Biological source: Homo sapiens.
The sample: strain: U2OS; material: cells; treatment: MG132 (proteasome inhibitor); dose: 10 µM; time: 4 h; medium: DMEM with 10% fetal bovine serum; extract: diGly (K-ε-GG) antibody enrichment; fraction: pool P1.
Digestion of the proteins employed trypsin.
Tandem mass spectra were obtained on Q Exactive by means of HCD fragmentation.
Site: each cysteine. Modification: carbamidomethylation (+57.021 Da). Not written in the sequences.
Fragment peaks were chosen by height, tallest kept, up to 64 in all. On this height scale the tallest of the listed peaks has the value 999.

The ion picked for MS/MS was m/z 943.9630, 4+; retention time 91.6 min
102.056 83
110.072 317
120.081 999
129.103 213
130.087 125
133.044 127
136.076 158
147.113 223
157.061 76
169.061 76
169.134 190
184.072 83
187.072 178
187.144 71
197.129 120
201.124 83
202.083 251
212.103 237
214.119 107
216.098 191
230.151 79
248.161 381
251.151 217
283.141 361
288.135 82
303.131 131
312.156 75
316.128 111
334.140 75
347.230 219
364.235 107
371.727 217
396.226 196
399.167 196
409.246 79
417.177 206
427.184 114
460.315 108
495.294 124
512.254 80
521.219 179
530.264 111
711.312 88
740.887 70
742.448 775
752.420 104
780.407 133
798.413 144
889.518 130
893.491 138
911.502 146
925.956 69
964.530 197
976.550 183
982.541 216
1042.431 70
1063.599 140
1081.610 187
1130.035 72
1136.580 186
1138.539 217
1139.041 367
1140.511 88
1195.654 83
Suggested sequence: EGFTLLHLAVNSNTPVDDFHTNDVCSFPNALVTK
Confidence: good, 90%
Formula: C167H254N44O54S | Precursor mass error: +0.7 ppm | Backbone bonds with an ion: 16 of 33 | Neutral mass: 3771.823 Da | Residues the ladder does not order: E1-G2, T4-H7, S12-T14, P15-V24, P28-A30
Identified fragments: 120.08 is imm F, 742.45 is y7, 248.16 is y2, 1139.04 is y20²⁺ M+1, 283.14 is int. PNA, 110.07 is imm H, 202.08 is int. NS, 212.10 is int. PN, 147.11 is y1, 347.23 is y3, 251.15 is int. LH, 1138.54 is y20²⁺, 371.73 is y7²⁺, 982.54 is b9, 129.10 is y1-H2O, 417.18 is b4-H2O, 964.53 is b9-H2O, 396.23 is int. PNAL, 216.10 is int. NT, 169.13 is int. PV-CO, 1081.61 is b10, 1136.58 is y10, 976.55 is y9, 187.07 is b2, 911.50 is b8, 798.41 is b7, 1063.60 is b10-H2O, 893.49 is b8-H2O, 780.41 is b7-H2O, 303.13 is int. SNT, 889.52 is y8, 133.04 is imm C(cam), 130.09 is y1-NH3, 495.29 is int. PNALV, 197.13 is int. PV, 427.18 is int. PVDD, 530.26 is b5-H2O, 316.13 is b3-H2O, 460.32 is y4, 214.12 is int. VN, 364.24 is int. LLH, 711.31 is int. PVDDFH, 184.07 is int. NS-H2O, 102.06 is a1, 201.12 is int. VT, 1195.65 is b11, 230.15 is y2-H2O, 169.06 is b2-H2O, 334.14 is b3, 312.16 is int. PVD, 1130.04 is y20-NH3²⁺